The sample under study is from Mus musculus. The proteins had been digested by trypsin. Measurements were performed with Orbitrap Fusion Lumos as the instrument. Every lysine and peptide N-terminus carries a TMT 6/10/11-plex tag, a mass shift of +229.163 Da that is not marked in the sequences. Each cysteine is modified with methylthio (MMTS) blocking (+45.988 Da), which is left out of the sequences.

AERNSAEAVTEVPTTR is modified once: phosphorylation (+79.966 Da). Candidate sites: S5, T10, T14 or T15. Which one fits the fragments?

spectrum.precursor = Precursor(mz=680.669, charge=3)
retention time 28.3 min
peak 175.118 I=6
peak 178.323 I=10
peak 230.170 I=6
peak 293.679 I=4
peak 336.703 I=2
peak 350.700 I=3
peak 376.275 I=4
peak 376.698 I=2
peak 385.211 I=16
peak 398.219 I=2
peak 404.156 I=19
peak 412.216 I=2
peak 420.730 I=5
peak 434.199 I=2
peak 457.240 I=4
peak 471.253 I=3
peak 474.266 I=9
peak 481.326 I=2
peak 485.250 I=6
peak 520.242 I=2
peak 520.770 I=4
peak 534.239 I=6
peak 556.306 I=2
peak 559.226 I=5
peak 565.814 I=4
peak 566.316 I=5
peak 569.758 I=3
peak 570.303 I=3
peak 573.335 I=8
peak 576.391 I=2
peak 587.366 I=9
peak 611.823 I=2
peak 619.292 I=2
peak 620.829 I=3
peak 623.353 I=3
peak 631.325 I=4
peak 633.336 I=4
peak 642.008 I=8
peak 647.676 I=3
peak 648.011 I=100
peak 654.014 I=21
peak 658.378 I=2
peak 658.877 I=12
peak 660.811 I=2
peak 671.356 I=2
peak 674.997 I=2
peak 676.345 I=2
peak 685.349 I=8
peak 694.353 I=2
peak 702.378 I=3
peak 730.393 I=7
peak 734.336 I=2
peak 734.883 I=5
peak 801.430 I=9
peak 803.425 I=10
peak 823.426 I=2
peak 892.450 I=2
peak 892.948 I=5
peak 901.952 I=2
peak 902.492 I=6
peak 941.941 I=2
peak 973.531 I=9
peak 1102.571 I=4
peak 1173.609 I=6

Position of the modification: S5. Written out: AERNS(+79.97)AEAVTEVPTTR. The site that agrees with y7 at 803.425, y8 at 902.492 and y9 at 973.531 is S5 and not T10. With the modification on S5 there is a fit to y4 at 474.266, y7 at 803.425 and y9 at 973.531; with it on T14 there is not. A fit to y4 at 474.266, y7 at 803.425 and y9 at 973.531 is obtained with S5 and not with T15.

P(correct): 0.99
Peak identities: 648.011 is precursor-H3PO4+++; 385.211 is b5-H3PO4++; 803.425 is y7; 474.266 is y4; 973.531 is y9; 685.349 is y6-NH3; 573.335 is y5; 230.170 is intact tag; 485.250 is b7-H3PO4++; 902.492 is y8; 175.118 is y1; 534.239 is b7++; 1173.609 is y11; 420.730 is b6-H3PO4++; 734.883 is b12-H3PO4++; 293.679 is b3++; 457.240 is y4-NH3; 520.770 is b8-H3PO4++; 1102.571 is y10; 569.758 is b8++; 702.378 is y6; 570.303 is b9-H3PO4++; 620.829 is b10-H3PO4++; 350.700 is b4++; 619.292 is b9++; 556.306 is y5-NH3; 734.336 is b11++; 674.997 is precursor-NH3+++; 660.811 is b10-H2O++; 434.199 is b5++